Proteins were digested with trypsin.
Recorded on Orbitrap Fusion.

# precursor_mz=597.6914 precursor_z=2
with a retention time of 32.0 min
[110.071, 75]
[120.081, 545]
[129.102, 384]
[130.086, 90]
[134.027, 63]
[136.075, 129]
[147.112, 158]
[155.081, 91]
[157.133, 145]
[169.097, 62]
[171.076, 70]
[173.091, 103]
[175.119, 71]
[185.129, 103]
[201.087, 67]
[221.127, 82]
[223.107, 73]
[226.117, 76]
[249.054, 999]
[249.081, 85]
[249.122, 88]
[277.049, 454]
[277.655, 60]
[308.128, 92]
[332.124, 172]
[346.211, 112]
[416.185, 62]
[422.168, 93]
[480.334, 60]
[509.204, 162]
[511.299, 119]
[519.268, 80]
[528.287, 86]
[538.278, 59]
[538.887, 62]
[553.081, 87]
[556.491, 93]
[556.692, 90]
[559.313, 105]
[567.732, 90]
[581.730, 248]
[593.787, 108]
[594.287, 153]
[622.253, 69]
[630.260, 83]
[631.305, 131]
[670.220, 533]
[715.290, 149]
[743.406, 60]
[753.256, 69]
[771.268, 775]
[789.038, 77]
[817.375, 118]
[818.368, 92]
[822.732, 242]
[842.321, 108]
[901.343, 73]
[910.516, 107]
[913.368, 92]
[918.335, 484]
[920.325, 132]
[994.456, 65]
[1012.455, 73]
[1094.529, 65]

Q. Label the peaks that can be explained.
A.
  147.112 y1
  308.128 y2
  422.168 y3
  509.204 y4
  670.220 y5
  771.268 y6
  918.335 y7
  277.049 b2
  129.102 y1-H2O
  130.086 y1-NH3
  753.256 y6-H2O
  249.054 a2
  221.127 int. FT-CO
  249.122 int. FT
  120.081 imm F

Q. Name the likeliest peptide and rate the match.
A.
1) DC[+58.0055]FTC[+58.0055]SNC[+58.0055]K - 0.99

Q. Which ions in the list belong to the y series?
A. y1, y2, y3, y4, y5, y6 and y7.